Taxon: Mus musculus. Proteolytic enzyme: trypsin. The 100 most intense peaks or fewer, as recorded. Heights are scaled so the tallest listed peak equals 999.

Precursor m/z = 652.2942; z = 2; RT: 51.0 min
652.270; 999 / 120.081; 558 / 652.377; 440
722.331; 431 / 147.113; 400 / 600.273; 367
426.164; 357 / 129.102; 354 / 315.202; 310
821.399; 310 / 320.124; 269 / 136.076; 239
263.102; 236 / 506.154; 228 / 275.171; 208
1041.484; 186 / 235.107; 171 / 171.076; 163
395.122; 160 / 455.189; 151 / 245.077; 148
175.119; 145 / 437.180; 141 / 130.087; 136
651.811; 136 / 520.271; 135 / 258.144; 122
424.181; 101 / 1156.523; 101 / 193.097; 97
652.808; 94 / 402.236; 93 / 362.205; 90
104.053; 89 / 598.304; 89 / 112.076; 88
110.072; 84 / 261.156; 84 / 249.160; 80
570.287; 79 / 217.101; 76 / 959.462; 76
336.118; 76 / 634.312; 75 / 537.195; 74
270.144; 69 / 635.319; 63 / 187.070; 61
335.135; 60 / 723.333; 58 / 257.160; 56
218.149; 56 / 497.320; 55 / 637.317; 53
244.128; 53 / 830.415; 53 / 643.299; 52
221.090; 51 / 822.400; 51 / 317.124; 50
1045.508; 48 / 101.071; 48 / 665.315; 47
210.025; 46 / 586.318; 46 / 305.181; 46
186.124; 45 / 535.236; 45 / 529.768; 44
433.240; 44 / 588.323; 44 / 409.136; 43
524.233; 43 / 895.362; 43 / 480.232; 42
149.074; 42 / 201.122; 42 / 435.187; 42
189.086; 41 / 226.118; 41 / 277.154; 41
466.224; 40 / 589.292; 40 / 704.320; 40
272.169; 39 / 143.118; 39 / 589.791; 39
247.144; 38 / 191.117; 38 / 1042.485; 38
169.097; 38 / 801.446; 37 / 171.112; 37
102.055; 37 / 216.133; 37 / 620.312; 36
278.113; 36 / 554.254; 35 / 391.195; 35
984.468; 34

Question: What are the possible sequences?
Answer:
1. FDGYVSDSATNK (very strong, 99%)

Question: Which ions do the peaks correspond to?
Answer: [(147.113, "y1+"), (261.156, "y2+"), (362.205, "y3+"), (433.240, "y4+"), (520.271, "y5+"), (722.331, "y7+"), (821.399, "y8+"), (984.468, "y9+"), (1041.484, "y10+"), (263.102, "b2+"), (320.124, "b3+"), (129.102, "y1-H2O+"), (130.087, "y1-NH3+"), (244.128, "y2-NH3+"), (704.320, "y7-H2O+"), (235.107, "a2+"), (336.118, "int DGY"), (435.187, "int DGYV"), (120.081, "Imm-F"), (136.076, "Imm-Y"), (723.333, "y7+ M+1"), (822.400, "y8+ M+1"), (1042.485, "y10+ M+1")]